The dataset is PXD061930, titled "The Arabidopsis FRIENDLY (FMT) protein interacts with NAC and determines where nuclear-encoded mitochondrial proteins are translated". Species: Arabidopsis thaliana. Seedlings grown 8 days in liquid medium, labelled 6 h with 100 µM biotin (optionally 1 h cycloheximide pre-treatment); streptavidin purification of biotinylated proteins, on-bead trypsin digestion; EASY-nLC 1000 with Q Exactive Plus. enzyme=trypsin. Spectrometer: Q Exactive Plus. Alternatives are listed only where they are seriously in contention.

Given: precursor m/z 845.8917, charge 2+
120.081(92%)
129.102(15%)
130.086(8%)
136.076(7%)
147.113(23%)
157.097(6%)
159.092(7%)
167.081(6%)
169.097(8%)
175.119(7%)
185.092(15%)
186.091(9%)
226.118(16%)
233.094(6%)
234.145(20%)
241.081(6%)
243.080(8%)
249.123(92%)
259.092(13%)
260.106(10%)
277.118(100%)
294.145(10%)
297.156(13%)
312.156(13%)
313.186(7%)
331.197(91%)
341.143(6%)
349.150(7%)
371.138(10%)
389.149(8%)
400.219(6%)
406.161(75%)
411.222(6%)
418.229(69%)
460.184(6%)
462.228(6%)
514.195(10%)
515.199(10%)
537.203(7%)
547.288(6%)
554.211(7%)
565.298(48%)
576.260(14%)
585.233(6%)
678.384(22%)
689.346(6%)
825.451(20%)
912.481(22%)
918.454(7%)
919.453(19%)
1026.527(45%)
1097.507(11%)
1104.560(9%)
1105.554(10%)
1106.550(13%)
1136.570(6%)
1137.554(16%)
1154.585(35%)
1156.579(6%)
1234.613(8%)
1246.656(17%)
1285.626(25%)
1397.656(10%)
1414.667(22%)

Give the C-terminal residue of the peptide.
Lysine, i.e. K.

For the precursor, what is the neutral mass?
1689.769 Da [(m/z − 1.00728) × 2].

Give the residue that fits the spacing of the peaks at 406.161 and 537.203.
Delta = 131.042; match: methionine (M) (residue mass 131.040).

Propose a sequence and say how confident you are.
FEEMQNSFIFSPSK, 0.99

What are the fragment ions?
imm. F (120.081); y1-H2O (129.102); y1-NH3 (130.086); y1 (147.113); int SP-CO (157.097); int SP-H2O (167.081); int SP (185.092); y2 (234.145); int EE-H2O (241.081); a2 (249.123); int EE (259.092); int MQ (260.106); b2 (277.118); y3-H2O (313.186); y3 (331.197); int NSF (349.150); int EMQ-H2O (371.138); int EMQ (389.149); y4-H2O (400.219); b3 (406.161); y4 (418.229); b4 (537.203); y5-H2O (547.288); y5 (565.298); y6 (678.384); y7 (825.451); y8 (912.481); y9 (1026.527); y10-H2O (1136.570); y10-NH3 (1137.554); y10 (1154.585); y11 (1285.626); y12 (1414.667)